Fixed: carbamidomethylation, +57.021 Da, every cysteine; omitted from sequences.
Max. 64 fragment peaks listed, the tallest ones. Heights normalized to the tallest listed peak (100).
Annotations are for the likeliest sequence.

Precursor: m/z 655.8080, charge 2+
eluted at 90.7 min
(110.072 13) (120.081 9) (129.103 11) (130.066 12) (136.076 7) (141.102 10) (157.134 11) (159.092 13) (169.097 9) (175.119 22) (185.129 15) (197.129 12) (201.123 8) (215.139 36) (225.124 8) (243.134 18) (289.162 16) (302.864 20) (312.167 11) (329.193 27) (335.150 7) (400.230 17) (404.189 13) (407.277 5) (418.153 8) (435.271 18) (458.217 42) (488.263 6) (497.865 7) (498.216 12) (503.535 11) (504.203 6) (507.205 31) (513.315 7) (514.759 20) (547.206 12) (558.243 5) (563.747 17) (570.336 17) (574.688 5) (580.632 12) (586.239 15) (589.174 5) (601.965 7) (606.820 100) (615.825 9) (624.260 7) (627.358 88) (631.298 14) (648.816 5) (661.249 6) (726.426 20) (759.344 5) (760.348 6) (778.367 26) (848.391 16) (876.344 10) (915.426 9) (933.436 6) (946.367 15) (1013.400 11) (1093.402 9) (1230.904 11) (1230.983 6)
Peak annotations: y1 (175.119), y2 (335.150), y6 (876.344), y7 (1013.400), y7^2+ (507.205), y8^2+ (563.747), b2 (185.129), b4 (435.271), y5-H3PO4 (631.298), y6-H3PO4 (778.367), y7-H3PO4 (915.426), y7-H3PO4^2+ (458.217), y8-H3PO4^2+ (514.759), a2 (157.134), a4 (407.277), precursor-H3PO4^2+ (606.820), imm(H) (110.072), imm(F) (120.081)
Candidate: ALLHFNS(+79.97)ICR (almost certain)
Modifications: phosphorylation on S7
Monoisotopic mass: 1309.6002 Da
Error: +0.9 ppm
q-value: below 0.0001
From protein: F-box only protein 41 (FBXO41, Q8TF61)
Location: 811-820
Species: Homo sapiens
Residues the ladder does not order: A1-L2, F5-I8

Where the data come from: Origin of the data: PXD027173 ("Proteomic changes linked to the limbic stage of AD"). The sample derives from Homo sapiens. The sample: material: brain tissue, entorhinal cortex; clinical group: Alzheimer's disease (Braak stage III-IV); extract: Fe(III)-IMAC phosphopeptide enrichment. The protease used was trypsin. Spectra from Q Exactive HF, fragmentation method HCD.